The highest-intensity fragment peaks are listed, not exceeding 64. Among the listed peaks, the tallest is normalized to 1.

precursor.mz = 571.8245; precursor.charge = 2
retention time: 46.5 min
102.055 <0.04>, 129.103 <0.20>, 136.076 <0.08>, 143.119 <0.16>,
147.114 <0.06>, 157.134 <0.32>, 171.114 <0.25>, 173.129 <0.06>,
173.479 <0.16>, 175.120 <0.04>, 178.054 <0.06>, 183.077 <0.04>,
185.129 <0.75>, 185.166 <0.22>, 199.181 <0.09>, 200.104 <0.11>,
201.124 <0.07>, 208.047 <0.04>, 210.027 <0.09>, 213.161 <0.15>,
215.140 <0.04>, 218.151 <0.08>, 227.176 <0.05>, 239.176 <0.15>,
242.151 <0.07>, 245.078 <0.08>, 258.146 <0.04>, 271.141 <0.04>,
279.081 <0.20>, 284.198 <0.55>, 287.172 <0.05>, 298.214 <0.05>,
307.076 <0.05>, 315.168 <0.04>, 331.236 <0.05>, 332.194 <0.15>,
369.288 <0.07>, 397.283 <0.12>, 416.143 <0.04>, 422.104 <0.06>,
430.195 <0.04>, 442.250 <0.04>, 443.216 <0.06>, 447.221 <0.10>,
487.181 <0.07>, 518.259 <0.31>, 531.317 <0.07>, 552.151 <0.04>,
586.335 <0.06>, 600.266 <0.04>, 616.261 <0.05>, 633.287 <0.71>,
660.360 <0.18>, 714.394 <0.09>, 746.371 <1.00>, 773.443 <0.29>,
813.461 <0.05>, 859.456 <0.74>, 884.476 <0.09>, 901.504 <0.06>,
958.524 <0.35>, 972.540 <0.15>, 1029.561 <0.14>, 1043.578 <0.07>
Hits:
- LAVLIDADNAK, 99%
PTMs: none
Calculated monoisotopic mass: 1141.6343 Da
Error: +0.1 ppm
Bond coverage: 10 of 10
Organism: Nitratidesulfovibrio vulgaris
Neutral mass: 1141.634 Da
Annotated peaks: 129.103 is y1-H2O, 143.119 is AV-CO internal, 147.114 is y1, 157.134 is a2, 171.114 is AV internal, 185.129 is b2, 185.166 is VL-CO internal, 199.181 is LI-CO internal, 201.124 is y2-NH3, 213.161 is VL internal, 218.151 is y2, 227.176 is LI internal, 284.198 is b3, 315.168 is y3-NH3, 332.194 is y3, 369.288 is a4, 397.283 is b4, 416.143 is DADN internal, 430.195 is y4-NH3, 447.221 is y4, 518.259 is y5, 616.261 is y6-NH3, 633.287 is y6, 746.371 is y7, 859.456 is y8, 958.524 is y9, 1029.561 is y10

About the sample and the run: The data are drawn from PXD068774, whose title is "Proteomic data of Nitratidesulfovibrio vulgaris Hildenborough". The origin of the sample is Nitratidesulfovibrio vulgaris str. Hildenborough. Sample details: strain: Hildenborough DSM 644; material: whole cell pellet; treatment: no sulfamethoxazole; dose: 0 µM; medium: hydrogen, acetate, sulfate; time: day 31, late stationary phase; extract: tryptic digest of crude extract. Digestion: trypsin. Spectra were acquired by HCD fragmentation; the instrument was Orbitrap Fusion.